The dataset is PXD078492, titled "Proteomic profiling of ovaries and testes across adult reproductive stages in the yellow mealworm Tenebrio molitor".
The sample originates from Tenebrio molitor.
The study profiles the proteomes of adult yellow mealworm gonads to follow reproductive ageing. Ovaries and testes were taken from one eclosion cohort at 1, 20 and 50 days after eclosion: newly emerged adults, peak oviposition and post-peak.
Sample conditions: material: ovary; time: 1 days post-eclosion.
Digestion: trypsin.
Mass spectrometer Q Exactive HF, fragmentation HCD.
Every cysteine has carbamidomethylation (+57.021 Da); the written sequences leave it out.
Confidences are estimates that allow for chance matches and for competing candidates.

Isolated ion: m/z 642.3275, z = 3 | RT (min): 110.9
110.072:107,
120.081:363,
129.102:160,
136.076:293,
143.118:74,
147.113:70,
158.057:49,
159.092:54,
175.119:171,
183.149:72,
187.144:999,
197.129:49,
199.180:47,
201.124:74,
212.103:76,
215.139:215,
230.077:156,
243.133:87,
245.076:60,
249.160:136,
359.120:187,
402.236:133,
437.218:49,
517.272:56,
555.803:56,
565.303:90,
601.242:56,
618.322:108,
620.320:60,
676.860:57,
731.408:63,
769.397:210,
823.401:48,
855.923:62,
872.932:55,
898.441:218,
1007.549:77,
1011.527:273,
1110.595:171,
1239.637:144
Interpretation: TLNDELEVIEGFKFDR
How sure: very strong
Molecular formula: C86H133N21O29; Backbone bonds with an ion: 10 of 15; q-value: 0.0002; From protein: Heat shock protein 60 (GEV33_000343, A0A8J6HYM6); Protein's organism: Tenebrio molitor; Neutral mass: 1923.961 Da; Stretches of unproven order: T1-L2, N3-E5, G11-F12, F14-D15
Peak labels:
187.144 → a2
120.081 → immonium F
1011.527 → y8
898.441 → y7
215.139 → b2
769.397 → y6
359.120 → NDE internal
175.119 → y1
1110.595 → y9
230.077 → ND internal
1239.637 → y10
565.303 → y4
243.133 → EL internal
855.923 → y14^2+
245.076 → DE internal
620.320 → y10^2+
676.860 → y11^2+
555.803 → y9^2+
437.218 → y3
197.129 → b2-18